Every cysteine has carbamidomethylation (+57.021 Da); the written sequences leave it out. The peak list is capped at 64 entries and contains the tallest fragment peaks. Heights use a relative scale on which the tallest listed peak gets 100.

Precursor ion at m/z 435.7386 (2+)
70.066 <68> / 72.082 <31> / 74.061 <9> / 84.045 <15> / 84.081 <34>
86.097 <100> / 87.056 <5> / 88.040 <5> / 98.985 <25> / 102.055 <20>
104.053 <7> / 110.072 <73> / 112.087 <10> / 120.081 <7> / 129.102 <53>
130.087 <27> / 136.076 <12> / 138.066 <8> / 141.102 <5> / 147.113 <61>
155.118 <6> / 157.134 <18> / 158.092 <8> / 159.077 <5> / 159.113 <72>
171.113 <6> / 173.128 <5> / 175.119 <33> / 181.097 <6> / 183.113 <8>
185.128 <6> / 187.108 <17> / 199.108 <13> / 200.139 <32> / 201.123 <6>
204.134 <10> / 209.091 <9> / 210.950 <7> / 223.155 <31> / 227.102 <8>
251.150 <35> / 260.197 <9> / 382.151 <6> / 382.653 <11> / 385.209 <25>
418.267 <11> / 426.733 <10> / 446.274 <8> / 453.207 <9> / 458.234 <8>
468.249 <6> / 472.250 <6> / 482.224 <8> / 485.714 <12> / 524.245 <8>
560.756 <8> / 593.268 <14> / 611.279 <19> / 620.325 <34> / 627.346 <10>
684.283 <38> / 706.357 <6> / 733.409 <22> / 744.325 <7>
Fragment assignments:
147.113	y1 +K
260.197	y2 +I
418.267	y4 +AS
620.325	y6 +SD
733.409	y7 +L
251.150	b2 +HL
453.207	b4 +SD
524.245	b5 +A
611.279	b6 +S
129.102	y1-H2O
130.087	y1-NH3
201.123	y4-NH3^2
593.268	b6-H2O
706.357	b7-H2O
223.155	a2
426.733	p-H2O^2
84.081	immonium K-NH3
86.097	immonium L/I
88.040	immonium D
110.072	immonium H
Peptide: HLSDASIK - highly likely, 85%; else something else - less likely, 15%
Modifications: none | Mass error: +2.3 ppm | Explained intensity: 47% | Bond coverage: 6 of 7

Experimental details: Origin (species): Homo sapiens. The sample: material: glioblastoma cell line cells. Fragmented using HCD.